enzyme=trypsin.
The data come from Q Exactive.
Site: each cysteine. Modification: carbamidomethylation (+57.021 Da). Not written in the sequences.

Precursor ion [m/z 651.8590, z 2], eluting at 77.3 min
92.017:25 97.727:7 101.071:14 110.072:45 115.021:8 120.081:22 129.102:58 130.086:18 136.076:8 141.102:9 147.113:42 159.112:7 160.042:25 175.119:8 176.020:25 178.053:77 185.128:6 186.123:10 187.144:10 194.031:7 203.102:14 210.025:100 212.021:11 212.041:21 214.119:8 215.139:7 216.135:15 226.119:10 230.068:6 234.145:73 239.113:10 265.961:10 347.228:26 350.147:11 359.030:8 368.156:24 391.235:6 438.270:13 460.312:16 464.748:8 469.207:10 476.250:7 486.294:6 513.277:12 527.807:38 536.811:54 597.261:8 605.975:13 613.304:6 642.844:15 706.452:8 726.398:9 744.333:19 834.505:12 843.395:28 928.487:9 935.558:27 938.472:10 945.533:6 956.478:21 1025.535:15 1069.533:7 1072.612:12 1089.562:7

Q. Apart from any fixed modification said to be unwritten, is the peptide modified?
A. None.

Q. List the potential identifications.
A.
  TEHTQFVILSK (secure)

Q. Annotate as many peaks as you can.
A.
* 234.145 = y2
* 129.102 = y1-H2O
* 536.811 = y9^2
* 110.072 = immonium H
* 147.113 = y1
* 527.807 = y9-H2O^2
* 843.395 = b7
* 935.558 = y8
* 347.228 = y3
* 368.156 = b3
* 120.081 = immonium F
* 956.478 = b8
* 744.333 = b6
* 130.086 = y1-NH3
* 460.312 = y4
* 216.135 = y2-H2O
* 642.844 = parent-H2O^2
* 203.102 = a2
* 101.071 = immonium Q
* 1072.612 = y9
* 834.505 = y7
* 350.147 = b3-H2O
* 469.207 = b4
* 938.472 = b8-H2O
* 239.113 = int HT
* 928.487 = a8
* 597.261 = b5
* 706.452 = y6
* 476.250 = int TQFV

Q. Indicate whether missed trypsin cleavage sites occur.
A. Missed cleavages: none.